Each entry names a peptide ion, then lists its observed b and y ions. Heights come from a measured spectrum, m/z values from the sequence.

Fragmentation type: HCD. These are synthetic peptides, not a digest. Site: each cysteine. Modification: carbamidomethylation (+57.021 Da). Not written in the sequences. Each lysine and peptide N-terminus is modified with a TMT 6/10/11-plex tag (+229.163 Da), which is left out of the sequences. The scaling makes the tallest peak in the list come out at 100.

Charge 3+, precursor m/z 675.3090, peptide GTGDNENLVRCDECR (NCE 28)
175.119 (16) y1
287.192 (3) b1
335.150 (100) y2
388.239 (2) b2
448.179 (2) y6²⁺
464.192 (56) y3
554.255 (2) y8²⁺
560.288 (46) b4
579.219 (3) y4
611.277 (50) y9²⁺
643.339 (11) b10²⁺
723.354 (3) b11²⁺
732.820 (64) y11²⁺
739.250 (7) y5
780.867 (65) b12²⁺
803.373 (15) b6
818.844 (3) y13²⁺
845.389 (73) b13²⁺
869.368 (1) y14²⁺
917.416 (5) b7
925.404 (12) b14²⁺

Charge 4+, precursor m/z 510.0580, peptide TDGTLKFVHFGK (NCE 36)
290.686 (3) y3²⁺
331.218 (1) b1
359.216 (26) y4²⁺
376.276 (10) y1
408.750 (1) y5²⁺
433.297 (77) y2
446.245 (9) b2
482.284 (1) y6²⁺
486.622 (9) b9³⁺
503.266 (4) b3
531.329 (3) y10³⁺
535.645 (1) b10³⁺
537.832 (100) b6²⁺
580.366 (93) y3
604.314 (18) b4
611.366 (100) b7²⁺
660.913 (84) y7²⁺
717.424 (31) y4
729.429 (9) b9²⁺
816.493 (3) y5
963.561 (1) y6

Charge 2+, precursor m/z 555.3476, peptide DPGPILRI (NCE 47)
132.102 (1) y1
288.203 (10) y2
345.197 (100) b1
401.287 (4) y3
442.250 (4) b2
499.271 (68) b3
596.324 (5) b4
611.424 (2) y5
668.445 (3) y6
709.408 (11) b5
765.498 (40) y7
822.492 (2) b6

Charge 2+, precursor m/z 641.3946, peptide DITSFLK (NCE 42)
345.197 (100) b1
376.276 (43) y1
458.281 (23) b2
489.360 (18) y2
559.329 (15) b3
636.428 (9) y3
646.361 (21) b4
723.460 (10) y4
793.429 (12) b5
824.508 (9) y5
906.513 (5) b6
937.592 (5) y6

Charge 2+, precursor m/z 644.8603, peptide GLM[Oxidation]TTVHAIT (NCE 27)
441.246 (6) y4
493.271 (64) b7²⁺
528.789 (100) b8²⁺
585.331 (45) b9²⁺
749.406 (5) b5
848.475 (20) b6
985.534 (2) b7

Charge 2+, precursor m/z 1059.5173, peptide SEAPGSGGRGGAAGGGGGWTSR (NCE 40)
175.119 (37) y1
262.151 (10) y2
317.202 (29) b1
363.199 (6) y3
446.245 (100) b2
517.282 (66) b3
549.278 (4) y4
606.299 (6) y5
652.316 (5) y15²⁺
663.321 (7) y6
671.356 (12) b5
680.827 (4) y16²⁺
720.342 (6) y7
758.388 (7) b6
777.364 (5) y8
785.382 (7) b18²⁺
801.380 (26) y19²⁺
815.410 (6) b7
834.385 (14) y9
836.899 (42) y20²⁺
872.431 (5) b8
878.422 (5) b19²⁺
905.422 (9) y10
928.945 (4) b20²⁺
972.461 (11) b21²⁺
976.460 (5) y11
1028.532 (13) b9
1033.481 (11) y12
1090.502 (32) y13

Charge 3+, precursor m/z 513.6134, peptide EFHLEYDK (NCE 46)
322.174 (12) b3²⁺
359.213 (91) b1
376.276 (38) y1
491.303 (18) y2
506.281 (100) b2
643.340 (28) b3
654.366 (14) y3
756.424 (1) b4
783.409 (8) y4
896.493 (2) y5

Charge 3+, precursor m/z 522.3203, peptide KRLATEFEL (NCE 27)
132.102 (38) y1
261.145 (4) y2
514.853 (4) b5²⁺
579.374 (34) b6²⁺
652.908 (44) b7²⁺
717.429 (100) b8²⁺